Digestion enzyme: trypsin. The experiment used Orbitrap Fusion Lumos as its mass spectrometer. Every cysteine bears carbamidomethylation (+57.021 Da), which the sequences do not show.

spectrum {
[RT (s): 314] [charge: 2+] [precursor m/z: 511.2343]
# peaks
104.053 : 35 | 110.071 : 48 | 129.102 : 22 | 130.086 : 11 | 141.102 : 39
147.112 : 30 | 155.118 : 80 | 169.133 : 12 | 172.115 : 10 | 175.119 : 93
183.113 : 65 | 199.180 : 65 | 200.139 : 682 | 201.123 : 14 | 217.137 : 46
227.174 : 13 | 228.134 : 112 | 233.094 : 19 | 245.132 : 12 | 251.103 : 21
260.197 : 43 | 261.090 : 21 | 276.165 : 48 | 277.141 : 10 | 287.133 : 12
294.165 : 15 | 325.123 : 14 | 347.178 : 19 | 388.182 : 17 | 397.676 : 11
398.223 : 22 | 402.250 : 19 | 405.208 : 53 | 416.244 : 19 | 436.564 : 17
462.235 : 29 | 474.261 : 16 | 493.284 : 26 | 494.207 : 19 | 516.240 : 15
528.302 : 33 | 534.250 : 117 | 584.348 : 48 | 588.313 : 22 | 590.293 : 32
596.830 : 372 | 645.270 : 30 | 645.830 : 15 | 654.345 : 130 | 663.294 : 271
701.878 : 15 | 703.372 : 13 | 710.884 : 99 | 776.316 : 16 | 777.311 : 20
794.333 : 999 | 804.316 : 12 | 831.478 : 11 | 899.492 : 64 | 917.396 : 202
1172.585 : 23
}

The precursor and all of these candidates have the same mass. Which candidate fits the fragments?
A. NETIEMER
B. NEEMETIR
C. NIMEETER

Select C (NIMEETER).

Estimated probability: 99%
Fragment matches: y6 794.333 | a2 200.139 | y5 663.294 | y4 534.250 | b2 228.134 | y1 175.119 | y3 405.208 | IM-CO internal 217.137 | imm M 104.053 | ME internal 261.090 | y6-NH3 777.311 | ME-CO internal 233.094 | y3-NH3 388.182 | y6-H2O 776.316 | y4-H2O 516.240 | IM internal 245.132 | y2-NH3 287.133